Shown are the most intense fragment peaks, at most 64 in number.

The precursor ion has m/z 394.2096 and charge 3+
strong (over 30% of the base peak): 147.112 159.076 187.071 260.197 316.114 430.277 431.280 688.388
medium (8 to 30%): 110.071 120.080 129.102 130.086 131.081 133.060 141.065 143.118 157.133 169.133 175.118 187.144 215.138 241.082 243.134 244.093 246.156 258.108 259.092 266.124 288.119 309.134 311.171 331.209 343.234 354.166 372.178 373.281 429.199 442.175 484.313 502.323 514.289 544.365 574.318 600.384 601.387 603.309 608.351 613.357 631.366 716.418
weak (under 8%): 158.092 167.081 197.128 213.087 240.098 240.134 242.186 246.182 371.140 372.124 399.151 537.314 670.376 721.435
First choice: QEMALAGHPVK
Assignment confidence: high, 99%
Modifications: none
Precursor error: -0.0 ppm
Cleavages seen: 7 of 10
Source protein: Putative oxidoreductase SadH (Rv1245c, O50460)
Observed mass: 1179.607 Da
Residues the ladder does not order: Q1-E2, M3-A4, G7-H8
Fragment ions:
| m/z | ion |
|---|---|
| 147.112 | y1 |
| 246.182 | y2 |
| 343.234 | y3 |
| 537.314 | y5 |
| 608.351 | y6 |
| 721.435 | y7 |
| 258.108 | b2 |
| 129.102 | y1-H2O |
| 130.086 | y1-NH3 |
| 240.098 | b2-H2O |
| 241.082 | b2-NH3 |
| 371.140 | b3-H2O |
| 372.124 | b3-NH3 |
| 442.175 | b4-H2O |
| 110.071 | Imm-H |
Likely also present: ADGIVGVR/2 at m/z 393.73, with y1 175.118, b2 187.071, b3 244.093, y3 331.209, y4 430.277, y6 600.384

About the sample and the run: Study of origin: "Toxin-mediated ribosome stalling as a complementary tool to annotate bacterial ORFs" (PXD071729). Material from Mycobacterium tuberculosis H37Rv was analysed. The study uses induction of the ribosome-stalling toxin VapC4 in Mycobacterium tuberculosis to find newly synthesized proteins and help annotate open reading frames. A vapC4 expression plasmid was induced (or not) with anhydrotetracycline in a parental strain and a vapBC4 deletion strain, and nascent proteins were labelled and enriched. Digest: trypsin. The instrument in this experiment was Orbitrap Eclipse.